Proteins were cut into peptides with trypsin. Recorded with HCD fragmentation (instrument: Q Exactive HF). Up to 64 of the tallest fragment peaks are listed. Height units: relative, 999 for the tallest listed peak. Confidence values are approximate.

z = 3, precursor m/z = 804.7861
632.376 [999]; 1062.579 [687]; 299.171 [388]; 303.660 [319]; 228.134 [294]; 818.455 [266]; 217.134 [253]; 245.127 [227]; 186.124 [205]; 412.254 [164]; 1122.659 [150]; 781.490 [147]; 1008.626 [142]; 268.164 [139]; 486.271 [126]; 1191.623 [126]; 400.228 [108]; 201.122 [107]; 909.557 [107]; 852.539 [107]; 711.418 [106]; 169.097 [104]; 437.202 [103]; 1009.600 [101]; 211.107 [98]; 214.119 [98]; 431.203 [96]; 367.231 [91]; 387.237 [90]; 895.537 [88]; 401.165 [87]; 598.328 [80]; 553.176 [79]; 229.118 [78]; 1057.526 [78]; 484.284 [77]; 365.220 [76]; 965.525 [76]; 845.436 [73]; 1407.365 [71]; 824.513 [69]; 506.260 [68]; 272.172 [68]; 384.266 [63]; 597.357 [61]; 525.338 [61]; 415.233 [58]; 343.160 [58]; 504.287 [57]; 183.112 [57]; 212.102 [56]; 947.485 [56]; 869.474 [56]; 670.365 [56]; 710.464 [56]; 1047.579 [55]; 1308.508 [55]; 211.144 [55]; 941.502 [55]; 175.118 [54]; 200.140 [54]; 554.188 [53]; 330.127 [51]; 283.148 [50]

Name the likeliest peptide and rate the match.
* INALIK[+57.0215]AAGVNVEPFWPGLFAK | high, 90%

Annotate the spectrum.
183.112  y3++
186.124  internal VN-CO
200.140  a2
201.122  y2-NH3
211.107  b2-NH3
214.119  internal VN
217.134  internal PF-CO
228.134  b2
229.118  internal VE
245.127  internal PF
268.164  y5++
299.171  b3
343.160  internal NVE
365.220  y3
412.254  b4
415.233  internal PGLF
486.271  internal PGLFA
525.338  b5
632.376  y6
710.464  b6
781.490  b7
818.455  y7
852.539  b8
909.557  b9
965.525  y8
1008.626  b10
1062.579  y9
1122.659  b11
1191.623  y10

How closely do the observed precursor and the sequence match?
We calculate m/z 804.7861, so the error is 0.0 ppm.

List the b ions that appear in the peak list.
b2, b3, b4, b5, b6, b7, b8, b9, b10 and b11.

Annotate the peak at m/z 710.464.
Ion b6 is the peak at m/z 710.464: the first 6 residues (INALIK), charge 1+.

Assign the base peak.
Ion y6 is the peak at m/z 632.376: the last 6 residues (PGLFAK), charge 1+.